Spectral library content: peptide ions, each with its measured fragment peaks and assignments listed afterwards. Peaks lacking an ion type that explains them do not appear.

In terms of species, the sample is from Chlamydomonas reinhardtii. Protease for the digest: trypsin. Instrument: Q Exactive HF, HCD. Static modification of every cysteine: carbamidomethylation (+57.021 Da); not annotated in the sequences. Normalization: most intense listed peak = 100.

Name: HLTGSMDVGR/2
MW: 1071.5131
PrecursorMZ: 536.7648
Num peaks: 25
110.072 100 imm H
112.087 2 imm R-NH3
158.093 4 y1-NH3
159.076 2 internal TG
175.119 11 y1
187.144 2 internal LT-CO
215.114 3 y2-NH3
215.138 1 internal LT
223.155 85 a2
232.140 3 y2
246.108 1 internal TGS
251.150 82 b2
314.182 2 y3-NH3
331.208 45 y3
352.198 3 b3
446.232 2 y4
527.759 3 precursor-H2O^2
577.276 1 y5
704.305 1 y7-NH3
721.329 16 y7
724.305 1 b7-H2O
742.320 3 b7
804.366 8 y8-H2O
822.377 73 y8
935.460 24 y9
Estimated confidence: 0.99

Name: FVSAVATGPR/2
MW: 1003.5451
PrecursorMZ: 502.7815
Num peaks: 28
120.081 100 imm F
131.081 3 internal SA-CO
159.077 2 internal SA
171.113 2 internal AV
175.118 3 y1
187.108 2 internal VS
219.149 79 a2
240.134 2 internal VSA-H2O
247.144 17 b2
255.145 5 y2-NH3
258.145 4 internal VSA
272.172 2 y2
291.672 1 y6-H2O^2
312.167 6 y3-NH3
316.165 5 b3-H2O
329.191 5 y3
334.176 4 b3
387.202 3 b4-H2O
405.211 2 b4
413.217 4 y4-NH3
430.241 9 y4
484.256 2 y5-NH3
494.263 1 precursor-NH3^2
600.347 16 y6
671.383 11 y7
740.405 2 y8-H2O
758.415 87 y8
857.482 4 y9
Estimated confidence: 0.99

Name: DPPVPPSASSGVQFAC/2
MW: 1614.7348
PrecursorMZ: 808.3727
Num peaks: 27
101.071 9 imm Q
120.081 33 imm F
133.043 12 imm C(cam)
179.048 100 y1
185.092 12 a2
213.087 28 b2
250.086 43 y2
282.146 5 a3
292.129 25 b3-H2O
294.183 8 internal PPV
310.140 66 b3
347.170 5 internal QFA
353.182 7 internal PPSA
381.213 18 a4
397.152 10 y3
409.208 44 b4
440.215 8 internal PPSAS
478.265 4 internal PVPPS
507.201 6 y4-H2O
525.213 5 y4
761.376 5 b8
848.410 4 b9
926.416 5 y9
992.457 6 b11
1091.533 7 b12
1207.545 24 y12
1219.580 6 b13
Estimated confidence: 0.99

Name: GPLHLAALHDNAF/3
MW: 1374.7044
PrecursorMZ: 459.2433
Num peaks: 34
110.072 35 imm H
120.081 100 imm F
127.087 11 a2
155.082 12 b2
166.086 42 y1
183.149 1 internal PL-CO
211.144 2 internal PL
223.155 4 internal LH-CO
230.077 1 internal DN
237.123 1 y2
240.171 2 a3
250.155 2 b3-H2O
251.150 9 internal LH
253.093 4 internal HD
268.166 2 b3
322.187 2 internal HLA
348.204 1 internal PLH
366.177 1 internal LHD
367.137 4 internal HDN
377.229 5 a4
393.225 3 internal HLAA
405.224 5 b4
438.176 3 internal HDNA
455.766 4 b9^2
490.315 3 a5
513.280 13 b10^2
518.310 5 b5
561.786 1 b11-NH3^2
570.301 8 b11^2
589.346 2 b6
605.816 1 b12^2
660.384 4 b7
745.469 1 a8
773.467 7 b8
Estimated confidence: 0.99